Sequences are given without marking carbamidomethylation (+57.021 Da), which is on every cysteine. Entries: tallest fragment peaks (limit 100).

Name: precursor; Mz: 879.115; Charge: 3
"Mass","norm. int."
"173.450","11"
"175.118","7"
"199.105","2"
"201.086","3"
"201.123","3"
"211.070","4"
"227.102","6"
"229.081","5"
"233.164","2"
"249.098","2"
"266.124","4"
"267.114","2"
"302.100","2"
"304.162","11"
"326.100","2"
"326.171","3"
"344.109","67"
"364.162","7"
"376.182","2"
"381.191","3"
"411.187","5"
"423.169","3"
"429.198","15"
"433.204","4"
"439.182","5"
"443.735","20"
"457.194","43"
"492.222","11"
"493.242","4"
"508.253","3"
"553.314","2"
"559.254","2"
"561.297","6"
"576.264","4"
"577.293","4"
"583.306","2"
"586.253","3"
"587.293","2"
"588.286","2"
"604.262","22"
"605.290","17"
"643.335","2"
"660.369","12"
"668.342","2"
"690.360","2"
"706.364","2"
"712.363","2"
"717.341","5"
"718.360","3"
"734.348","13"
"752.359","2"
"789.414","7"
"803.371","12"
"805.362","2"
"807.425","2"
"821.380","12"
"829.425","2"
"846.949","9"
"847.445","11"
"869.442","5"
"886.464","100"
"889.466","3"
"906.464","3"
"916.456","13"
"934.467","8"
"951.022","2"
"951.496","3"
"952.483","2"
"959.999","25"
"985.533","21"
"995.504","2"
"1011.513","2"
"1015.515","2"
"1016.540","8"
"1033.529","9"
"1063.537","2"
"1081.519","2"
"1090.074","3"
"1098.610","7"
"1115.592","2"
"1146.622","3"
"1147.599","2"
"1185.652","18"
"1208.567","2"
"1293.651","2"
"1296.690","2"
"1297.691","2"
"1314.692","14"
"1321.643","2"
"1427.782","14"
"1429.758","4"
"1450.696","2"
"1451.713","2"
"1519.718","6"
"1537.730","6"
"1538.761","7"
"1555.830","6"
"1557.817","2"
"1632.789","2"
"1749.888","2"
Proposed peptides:
1. [Acetyl]-ADDLFIPEHQLESIVPEVKEER [0.45]
2. [Acetyl]-ADDLFLPEHQLESIVPEVKEER [0.45]
Mass alone cannot separate the I and L versions.
Assignments, assuming the first: 175.118 = y(1)+, 304.162 = y(2)+, 433.204 = y(3)+, 561.297 = y(4)+, 660.369 = y(5)+, 789.414 = y(6)+, 886.464 = y(7)+, 443.735 = y(7)++, 985.533 = y(8)+, 1098.610 = y(9)+, 1185.652 = y(10)+, 1314.692 = y(11)+, 1427.782 = y(12)+, 1555.830 = y(13)+, 846.949 = y(14)++, 959.999 = y(16)++, 1016.540 = y(17)++, 1090.074 = y(18)++, 1146.622 = y(19)++, 229.081 = b(2)+, 344.109 = b(3)+, 457.194 = b(4)+, 604.262 = b(5)+, 717.341 = b(6)+, 1208.567 = b(10)+, 1321.643 = b(11)+, 1450.696 = b(12)+, 1537.730 = b(13)+, 1749.888 = b(15)+, 643.335 = y(5)-NH3+, 869.442 = y(7)-NH3+, 1296.690 = y(11)-H2O+, 951.496 = y(16)-NH3++, 211.070 = b(2)-H2O+, 326.100 = b(3)-H2O+, 439.182 = b(4)-H2O+, 586.253 = b(5)-H2O+, 1519.718 = b(13)-H2O+, 1632.789 = b(14)-H2O+, 201.086 = a(2)+, 429.198 = a(4)+, 576.264 = a(5)+, 1293.651 = a(11)+, 201.123 = internal SI, 227.102 = internal PE, 266.124 = internal HQ, 326.171 = internal VPE, 364.162 = internal PEH, 492.222 = internal PEHQ, 508.253 = internal EHQL, 583.306 = internal PEVKE, 734.348 = internal PEHQLE, 847.445 = y(14)++ iso1, 1297.691 = y(11)-H2O+ iso1

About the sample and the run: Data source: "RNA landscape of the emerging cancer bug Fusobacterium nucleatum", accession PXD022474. Material from Fusobacterium nucleatum subsp. nucleatum ATCC 23726 was analysed. Sample conditions: strain: ATCC 23726. The protein sample was treated with trypsin for digestion. The fragmentation method was HCD, and the measurements were made on Orbitrap Fusion.